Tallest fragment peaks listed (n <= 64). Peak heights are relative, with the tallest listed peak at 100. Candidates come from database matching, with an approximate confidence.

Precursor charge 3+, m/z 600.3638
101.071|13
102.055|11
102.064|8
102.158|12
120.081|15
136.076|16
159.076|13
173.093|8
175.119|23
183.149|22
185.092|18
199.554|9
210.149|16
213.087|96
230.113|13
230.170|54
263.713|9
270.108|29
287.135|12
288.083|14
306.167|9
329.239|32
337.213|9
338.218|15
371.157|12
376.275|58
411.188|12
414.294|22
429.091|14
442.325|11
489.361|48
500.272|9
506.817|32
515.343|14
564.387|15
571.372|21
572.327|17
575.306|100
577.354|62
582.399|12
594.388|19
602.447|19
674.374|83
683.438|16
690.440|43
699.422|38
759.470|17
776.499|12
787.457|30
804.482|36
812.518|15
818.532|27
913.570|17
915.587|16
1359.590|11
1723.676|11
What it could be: {"(+229.16)-MVDVIPPSEILK(+229.16)": 0.98}
Monoisotopic mass: 1798.0680 Da | Matched intensity: 38% | Bonds covered: 8 of 11 | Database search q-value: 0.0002 | Protein: Mitochondrial proton/calcium exchanger protein (Letm1, Q5XIN6)
Interpreted peaks: 102.055 (imm(E)), 230.170 (whole tag), 376.275 (y1), 411.188 (internal PPSE), 489.361 (y2), 506.817 (y7++), 575.306 (b3), 602.447 (y3), 674.374 (b4), 759.470 (a5), 787.457 (b5), 818.532 (y5), 915.587 (y6)

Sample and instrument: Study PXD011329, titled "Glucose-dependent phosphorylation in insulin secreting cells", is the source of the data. Material from Rattus norvegicus was analysed. The study asks how glucose stimulation changes protein phosphorylation and kinase activity over time in insulin-secreting rat beta-cells. INS-1E cells were exposed to high glucose (16.7 mM) or kept at low glucose (2.5 mM) for 5, 30 and 60 min. Samples were TMT10plex-multiplexed, so each run holds several conditions, and both phospho-enriched and non-enriched fractions were analysed. Recorded for this sample: strain: INS-1E; material: cell lysate; medium: Krebs-Ringer bicarbonate HEPES buffer; multiplexed conditions: high glucose 16.7 mM and low glucose 2.5 mM at 5, 30 and 60 min. Proteins were proteolysed with trypsin. These spectra were measured on LTQ Orbitrap Elite.